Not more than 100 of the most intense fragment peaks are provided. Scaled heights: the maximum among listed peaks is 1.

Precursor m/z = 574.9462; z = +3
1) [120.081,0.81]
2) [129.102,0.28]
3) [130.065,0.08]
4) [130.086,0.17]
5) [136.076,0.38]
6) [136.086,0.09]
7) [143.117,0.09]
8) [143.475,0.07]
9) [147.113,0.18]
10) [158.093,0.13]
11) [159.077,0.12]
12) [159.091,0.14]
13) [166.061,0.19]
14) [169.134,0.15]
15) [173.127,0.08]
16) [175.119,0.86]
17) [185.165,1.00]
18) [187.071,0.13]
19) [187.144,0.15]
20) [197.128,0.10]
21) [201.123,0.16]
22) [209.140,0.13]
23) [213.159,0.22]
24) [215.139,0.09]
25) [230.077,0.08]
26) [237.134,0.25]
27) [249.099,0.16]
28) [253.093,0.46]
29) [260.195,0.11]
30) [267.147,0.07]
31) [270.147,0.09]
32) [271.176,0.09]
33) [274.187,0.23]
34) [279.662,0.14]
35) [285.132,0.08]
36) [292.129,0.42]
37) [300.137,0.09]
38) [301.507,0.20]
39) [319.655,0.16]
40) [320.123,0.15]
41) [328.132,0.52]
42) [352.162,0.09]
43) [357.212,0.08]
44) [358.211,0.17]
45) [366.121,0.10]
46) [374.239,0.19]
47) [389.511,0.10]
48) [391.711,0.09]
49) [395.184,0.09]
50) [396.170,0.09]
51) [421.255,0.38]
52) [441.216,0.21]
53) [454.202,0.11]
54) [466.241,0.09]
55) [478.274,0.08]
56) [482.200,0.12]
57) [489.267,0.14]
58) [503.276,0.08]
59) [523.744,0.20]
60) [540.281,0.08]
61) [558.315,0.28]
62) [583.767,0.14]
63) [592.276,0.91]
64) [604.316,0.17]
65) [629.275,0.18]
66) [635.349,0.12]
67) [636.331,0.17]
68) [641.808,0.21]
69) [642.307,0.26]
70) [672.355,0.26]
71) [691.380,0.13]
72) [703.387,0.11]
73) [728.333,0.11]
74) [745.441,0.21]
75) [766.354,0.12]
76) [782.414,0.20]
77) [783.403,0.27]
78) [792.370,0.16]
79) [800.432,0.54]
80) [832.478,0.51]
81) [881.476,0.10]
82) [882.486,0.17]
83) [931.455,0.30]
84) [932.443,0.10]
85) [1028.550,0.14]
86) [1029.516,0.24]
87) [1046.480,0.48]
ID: C[+39.9949]ALLVHDMQNHFVR
Assignment confidence: leaning, 70%
Observed mass: 1721.817 Da
Peaks accounted for:
120.081  Imm-F
158.093  y_1-NH3
175.119  y_1
185.165  internal-LV-CO
209.140  internal-VH-CO
213.159  internal-LV
237.134  internal-VH
253.093  internal-HD
274.187  y_2
279.662  y_4++
285.132  internal-HF
300.137  a_3
328.132  b_3
352.162  internal-VHD
421.255  y_3
441.216  b_4
523.744  y_8++
540.281  b_5
558.315  y_4
592.276  y_9++
641.808  y_10++
642.307  y_10++ isotope
672.355  y_5
792.370  b_7
931.455  y_7
1046.480  y_8

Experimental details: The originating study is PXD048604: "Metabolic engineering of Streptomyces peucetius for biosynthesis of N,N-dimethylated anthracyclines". The sample was taken from Streptomyces peucetius subsp. caesius. Digest: trypsin. The fragmentation method was HCD, and the measurements were made on Q Exactive HF.